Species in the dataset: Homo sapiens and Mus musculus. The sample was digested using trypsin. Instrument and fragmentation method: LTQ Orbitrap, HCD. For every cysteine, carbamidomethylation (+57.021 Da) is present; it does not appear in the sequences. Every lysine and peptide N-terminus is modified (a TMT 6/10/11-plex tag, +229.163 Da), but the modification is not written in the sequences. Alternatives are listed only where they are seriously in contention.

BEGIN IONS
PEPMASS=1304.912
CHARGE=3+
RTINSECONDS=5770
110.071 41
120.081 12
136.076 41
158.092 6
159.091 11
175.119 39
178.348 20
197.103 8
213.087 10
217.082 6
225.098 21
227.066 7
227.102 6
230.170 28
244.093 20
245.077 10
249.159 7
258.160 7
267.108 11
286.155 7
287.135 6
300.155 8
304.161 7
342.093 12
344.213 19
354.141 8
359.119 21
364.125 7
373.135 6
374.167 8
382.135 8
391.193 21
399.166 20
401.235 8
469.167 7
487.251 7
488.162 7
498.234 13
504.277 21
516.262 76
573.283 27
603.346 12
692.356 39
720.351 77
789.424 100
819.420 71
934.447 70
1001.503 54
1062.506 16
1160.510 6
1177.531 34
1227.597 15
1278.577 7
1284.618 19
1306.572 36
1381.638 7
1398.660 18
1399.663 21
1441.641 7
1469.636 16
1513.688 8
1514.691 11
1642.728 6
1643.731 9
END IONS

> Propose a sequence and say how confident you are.
NGDGFVDQDEYIADMFSHEDNGPEPDWVLSER, 99%

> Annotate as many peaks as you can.
789.424 (y6+), 720.351 (b5+), 516.262 (b3+), 819.420 (b6+), 934.447 (b7+), 1001.503 (y8+), 110.071 (Imm-H), 136.076 (Imm-Y), 692.356 (a5+), 175.119 (y1+), 1306.572 (b10+), 1177.531 (b9+), 230.170 (cleaved tag), 573.283 (b4+), 504.277 (y4+), 225.098 (int SH), 391.193 (y3+), 1399.663 (y12+ 13C), 359.119 (int DQD), 244.093 (int DQ), 399.166 (int PDW), 344.213 (b1+), 1284.618 (y11+), 1398.660 (y12+), 1469.636 (b11+), 1062.506 (b8+), 1227.597 (y10+), 498.234 (int PDWV), 603.346 (y5+), 120.081 (Imm-F), 267.108 (int HE), 1514.691 (y13+ 13C), 159.091 (Imm-W), 245.077 (int DE), 213.087 (int PD), 1643.731 (y14+ 13C), 382.135 (int HED), 197.103 (int SH-CO), 374.167 (y3-NH3+), 1513.688 (y13+), 354.141 (int SHE), 300.155 (int IAD), 401.235 (b2+), 304.161 (y2+), 258.160 (int WV-CO), 227.066 (int DE-H2O), 1441.641 (a11+), 487.251 (y4-NH3+), 488.162 (int DQDE), 286.155 (int WV), 1278.577 (a10+), 469.167 (int SHED), 1381.638 (y12-NH3+), 364.125 (int HED-H2O), 217.082 (int SE), 227.102 (int PE), 373.135 (int QDE), 1160.510 (b9-NH3+), 1642.728 (y14+), 158.092 (y1-NH3+), 287.135 (y2-NH3+)

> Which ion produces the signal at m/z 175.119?
That peak, m/z 175.119, is y1+: the last residue (R), charge 1+.